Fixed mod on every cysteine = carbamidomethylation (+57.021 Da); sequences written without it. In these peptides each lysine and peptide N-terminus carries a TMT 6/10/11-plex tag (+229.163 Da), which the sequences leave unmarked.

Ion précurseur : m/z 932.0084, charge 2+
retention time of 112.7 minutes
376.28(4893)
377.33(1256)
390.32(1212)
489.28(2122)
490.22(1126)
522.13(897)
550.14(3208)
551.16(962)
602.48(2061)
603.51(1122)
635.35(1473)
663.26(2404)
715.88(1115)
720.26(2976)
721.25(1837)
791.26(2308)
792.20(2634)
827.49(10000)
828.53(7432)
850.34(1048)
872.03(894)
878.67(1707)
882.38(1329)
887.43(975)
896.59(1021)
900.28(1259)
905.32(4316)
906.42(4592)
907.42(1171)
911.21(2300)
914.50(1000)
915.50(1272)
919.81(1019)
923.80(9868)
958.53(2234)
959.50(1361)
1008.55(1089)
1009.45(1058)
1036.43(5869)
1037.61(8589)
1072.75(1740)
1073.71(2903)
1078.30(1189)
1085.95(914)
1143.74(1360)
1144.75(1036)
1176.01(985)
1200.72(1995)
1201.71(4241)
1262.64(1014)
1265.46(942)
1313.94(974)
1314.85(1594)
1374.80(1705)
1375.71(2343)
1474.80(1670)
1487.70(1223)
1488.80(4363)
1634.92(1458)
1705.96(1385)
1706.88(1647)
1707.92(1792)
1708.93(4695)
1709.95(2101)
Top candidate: CCLGANMPQLLK
Estimated probability: 99%
Next best: none
Modifications: only the fixed ones
Formula: C74[13C]8H141N19[15N]2O21S3
Mass error: +2.2 ppm
Explained intensity: 43%
Specificity: one end was not made by the enzyme
Order not shown by the fragments: C1-C2, P8-Q9
Peaks accounted for: 827.49 = y5; 923.80 = prec-NH3 2+; 1036.43 = b7; 376.28 = y1; 905.32 = b6; 550.14 = b2; 720.26 = b4; 663.26 = b3; 791.26 = b5; 958.53 = y6; 489.28 = y2; 602.48 = y3; 1200.72 = y9; 635.35 = a3; 959.50 = y6 isotope; 1143.74 = y8; 377.33 = y1 isotope; 1487.70 = b11; 1144.75 = y8 isotope; 887.43 = b6-H2O; 551.16 = b2 isotope; 522.13 = a2

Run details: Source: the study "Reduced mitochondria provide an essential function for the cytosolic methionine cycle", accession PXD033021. The sample under study is from Paratrimastix pyriformis. Sample conditions: material: cells; tmt channels: differential centrifugation subcellular fractions (LOPIT). Enzymatic digestion was performed using trypsin. Tandem mass spectra were obtained on Orbitrap Fusion by means of CID fragmentation. Fragments were measured at unit resolution, so match them within 0.5 m/z.